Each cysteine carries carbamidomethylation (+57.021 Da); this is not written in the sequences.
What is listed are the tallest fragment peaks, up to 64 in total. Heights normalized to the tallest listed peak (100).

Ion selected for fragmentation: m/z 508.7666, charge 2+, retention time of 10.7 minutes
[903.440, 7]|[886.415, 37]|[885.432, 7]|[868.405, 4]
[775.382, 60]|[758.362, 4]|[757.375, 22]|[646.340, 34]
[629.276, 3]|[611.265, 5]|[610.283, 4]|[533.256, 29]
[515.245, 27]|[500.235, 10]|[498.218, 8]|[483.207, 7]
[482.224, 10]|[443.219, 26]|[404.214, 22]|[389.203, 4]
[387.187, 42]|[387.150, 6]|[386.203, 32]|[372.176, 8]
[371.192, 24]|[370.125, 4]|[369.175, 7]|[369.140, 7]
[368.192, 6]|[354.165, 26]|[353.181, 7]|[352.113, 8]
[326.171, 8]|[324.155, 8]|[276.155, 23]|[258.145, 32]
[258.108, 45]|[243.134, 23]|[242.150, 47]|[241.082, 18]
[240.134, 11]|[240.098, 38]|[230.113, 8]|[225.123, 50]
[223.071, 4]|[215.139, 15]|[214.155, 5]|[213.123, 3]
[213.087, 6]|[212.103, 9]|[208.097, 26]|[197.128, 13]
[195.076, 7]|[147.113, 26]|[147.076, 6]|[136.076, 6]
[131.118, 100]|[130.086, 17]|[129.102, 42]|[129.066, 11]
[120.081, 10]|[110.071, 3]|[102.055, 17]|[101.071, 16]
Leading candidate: LQELEQEK
Confidence: 0.99
Modified residues: none
Molecular formula: C43H73N11O17
Precursor mass error: +0.1 ppm
Matched intensity: 72%
Bonds covered: 7 of 7
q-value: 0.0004
Peak assignments: 775.38 = y6; 225.12 = b2-NH3; 242.15 = b2; 258.11 = int(QE); 129.10 = y1-H2O; 387.19 = y3-NH3; 240.10 = int(QE-H2O); 886.42 = y7-NH3; 646.34 = y5; 258.15 = y2-H2O; 386.20 = y3-H2O; 533.26 = y4; 515.25 = y4-H2O; 443.22 = y7-H2O²⁺; 354.17 = b3-NH3; 147.11 = y1; 371.19 = b3; 276.16 = y2; 243.13 = int(EL); 404.21 = y3; 757.38 = y6-H2O; 130.09 = y1-NH3; 102.06 = imm(E); 101.07 = imm(Q); 215.14 = int(EL-CO); 500.24 = int(QELE); 372.18 = int(ELE); 230.11 = int(QE-CO); 903.44 = y7; 353.18 = b3-H2O; 369.14 = int(EQE-H2O); 885.43 = y7-H2O; 387.15 = int(EQE); 214.16 = a2; 758.36 = y6-NH3

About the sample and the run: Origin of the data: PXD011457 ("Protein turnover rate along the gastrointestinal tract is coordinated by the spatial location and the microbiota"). The biological material was derived from Mus musculus. Experimental condition: fraction: SAX fraction pH 3. The sample was digested using trypsin. The experiment used HCD for fragmentation.